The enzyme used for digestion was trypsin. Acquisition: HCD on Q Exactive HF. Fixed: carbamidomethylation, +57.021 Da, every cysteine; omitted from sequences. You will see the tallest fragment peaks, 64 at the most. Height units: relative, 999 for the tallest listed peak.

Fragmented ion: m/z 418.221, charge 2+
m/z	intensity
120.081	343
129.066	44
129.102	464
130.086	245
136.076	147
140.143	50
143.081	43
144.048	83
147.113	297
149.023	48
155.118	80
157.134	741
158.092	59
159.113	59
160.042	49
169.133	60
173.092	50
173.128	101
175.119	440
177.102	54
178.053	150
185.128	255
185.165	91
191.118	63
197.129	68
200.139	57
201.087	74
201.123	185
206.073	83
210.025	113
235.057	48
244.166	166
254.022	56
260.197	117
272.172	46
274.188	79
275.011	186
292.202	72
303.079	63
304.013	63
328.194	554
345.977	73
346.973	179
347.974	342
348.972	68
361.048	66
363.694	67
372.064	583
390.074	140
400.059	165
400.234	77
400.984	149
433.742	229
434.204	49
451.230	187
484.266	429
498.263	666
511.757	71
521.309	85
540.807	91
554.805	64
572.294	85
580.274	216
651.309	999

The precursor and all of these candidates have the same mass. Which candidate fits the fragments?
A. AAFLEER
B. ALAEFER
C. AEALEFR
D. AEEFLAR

Answer B: ALAEFER. Matched b and y ions per candidate: 2 for A, 5 for B, 3 for C and 2 for D.

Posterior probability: 0.95
Ion assignments:
mz,ion
175.119,y1
451.230,y3
580.274,y4
651.309,y5
185.128,b2
158.092,y1-NH3
434.204,y3-NH3
157.134,a2
120.081,imm(F)